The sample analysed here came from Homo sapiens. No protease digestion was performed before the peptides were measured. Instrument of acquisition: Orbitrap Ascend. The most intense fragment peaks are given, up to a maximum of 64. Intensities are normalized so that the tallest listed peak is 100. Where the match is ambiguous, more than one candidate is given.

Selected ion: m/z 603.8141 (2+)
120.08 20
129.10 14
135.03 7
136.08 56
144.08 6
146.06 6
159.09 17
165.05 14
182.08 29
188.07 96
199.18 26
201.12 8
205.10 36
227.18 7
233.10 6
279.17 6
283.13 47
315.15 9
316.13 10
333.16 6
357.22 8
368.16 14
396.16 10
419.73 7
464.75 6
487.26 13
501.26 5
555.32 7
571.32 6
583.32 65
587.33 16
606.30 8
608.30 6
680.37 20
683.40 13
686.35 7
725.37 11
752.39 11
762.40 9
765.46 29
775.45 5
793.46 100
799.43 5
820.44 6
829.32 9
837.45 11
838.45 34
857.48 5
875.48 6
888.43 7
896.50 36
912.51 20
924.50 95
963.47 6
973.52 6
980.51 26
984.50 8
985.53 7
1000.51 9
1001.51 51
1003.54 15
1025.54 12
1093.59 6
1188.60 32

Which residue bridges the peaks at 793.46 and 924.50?
The difference is 131.04, which corresponds to methionine (M), residue mass 131.04.

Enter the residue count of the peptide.
It has 10 residues.

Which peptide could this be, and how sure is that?
RSLPEPLMTY 99%

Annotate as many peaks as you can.
m/z 136.08: immonium Y
m/z 182.08: y1
m/z 283.13: y2
m/z 357.22: b3
m/z 396.16: y3-H2O
m/z 555.32: a5
m/z 583.32: b5
m/z 606.30: y5-H2O
m/z 680.37: b6
m/z 765.46: a7
m/z 775.45: b7-H2O
m/z 793.46: b7
m/z 896.50: a8
m/z 924.50: b8
m/z 1025.54: b9